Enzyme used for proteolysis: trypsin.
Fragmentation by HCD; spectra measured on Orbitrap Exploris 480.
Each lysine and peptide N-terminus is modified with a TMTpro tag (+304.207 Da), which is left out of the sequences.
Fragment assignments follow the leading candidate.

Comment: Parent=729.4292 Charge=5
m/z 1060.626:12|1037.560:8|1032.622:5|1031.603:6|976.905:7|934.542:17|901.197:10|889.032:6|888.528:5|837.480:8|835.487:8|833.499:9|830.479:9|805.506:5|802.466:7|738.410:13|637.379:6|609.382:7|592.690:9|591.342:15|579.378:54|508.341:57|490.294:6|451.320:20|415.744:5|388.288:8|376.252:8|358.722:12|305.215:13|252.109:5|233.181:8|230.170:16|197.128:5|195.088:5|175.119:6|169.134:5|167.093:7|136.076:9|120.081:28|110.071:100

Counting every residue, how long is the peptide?
27 residues in total.

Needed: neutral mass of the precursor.
Mass (neutral) 3642.110 Da, computed as (m/z − 1.00728) × 5.

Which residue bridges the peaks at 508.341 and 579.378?
The gap equals 71.037 and corresponds to alanine (A), which has a residue mass of 71.037.

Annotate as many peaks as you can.
immonium H at 110.071, y2 at 508.341, y3 at 579.378, immonium F at 120.081, y1 at 451.320, b12^2+ at 934.542, b3 at 591.342, tag ion at 305.215, b4 at 738.410, y4^2+ at 358.722, y15^3+ at 592.690, y6 at 830.479, b18^3+ at 835.487, b5 at 837.480, b7 at 1037.560, b1 at 376.252, b17^3+ at 802.466, internal GH-28 at 167.093, internal PARVNV at 637.379, y15^2+ 13C at 889.032, b2 at 490.294, internal GH at 195.088, internal VP at 197.128, y6^2+ at 415.744, y15^2+ at 888.528, internal VP-28 at 169.134, internal GGH at 252.109

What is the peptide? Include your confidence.
#1 ANTFVAELKGLDPARVNVPVIGGHAGK, probability 0.99

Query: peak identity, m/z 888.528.
m/z 888.528 is y15^2+: the last 15 residues (PARVNVPVIGGHAGK), charge 2+.

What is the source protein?
Malate dehydrogenase, mitochondrial (MDH2, P40926), residues 177 to 203.